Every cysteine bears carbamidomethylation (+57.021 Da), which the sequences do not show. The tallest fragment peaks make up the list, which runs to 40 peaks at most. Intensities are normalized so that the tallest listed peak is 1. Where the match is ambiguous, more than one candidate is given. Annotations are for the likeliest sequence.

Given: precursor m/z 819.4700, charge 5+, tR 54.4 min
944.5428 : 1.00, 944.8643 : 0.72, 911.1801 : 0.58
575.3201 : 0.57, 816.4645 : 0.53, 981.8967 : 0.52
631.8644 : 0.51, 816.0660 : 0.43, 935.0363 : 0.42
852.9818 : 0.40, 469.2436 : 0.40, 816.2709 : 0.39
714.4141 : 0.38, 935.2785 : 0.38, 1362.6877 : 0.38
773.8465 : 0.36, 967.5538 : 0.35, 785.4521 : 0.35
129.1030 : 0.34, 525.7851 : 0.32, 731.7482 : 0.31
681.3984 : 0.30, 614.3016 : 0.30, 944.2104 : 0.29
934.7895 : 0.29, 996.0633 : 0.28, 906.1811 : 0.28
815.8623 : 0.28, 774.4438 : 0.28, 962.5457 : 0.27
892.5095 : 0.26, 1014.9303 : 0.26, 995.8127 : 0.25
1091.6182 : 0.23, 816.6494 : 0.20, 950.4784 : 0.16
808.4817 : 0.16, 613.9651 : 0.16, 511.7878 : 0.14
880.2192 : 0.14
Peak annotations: 911.1801 = y24+++, 944.2104 = y25+++, 981.8967 = y26+++, 1014.9303 = y27+++, 469.2436 = b8++, 525.7851 = b9++, 575.3201 = b10++, 631.8644 = b11++, 681.3984 = b12++, 129.1030 = y1-H2O, 815.8623 = precursor-NH3^5, 816.0660 = precursor-NH3^5 M+1, 816.2709 = precursor-NH3^5 M+2, 816.4645 = precursor-NH3^5 M+3, 944.5428 = y25+++ M+1
Proposed sequence: LDKSQIHDIVLVGGSTRIPKIQKLLQDFFNGKELNK picked at isotope +1 (prob. 50%)

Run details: Derived from Homo sapiens. The digest was prepared with trypsin. Precursors were fragmented using HCD.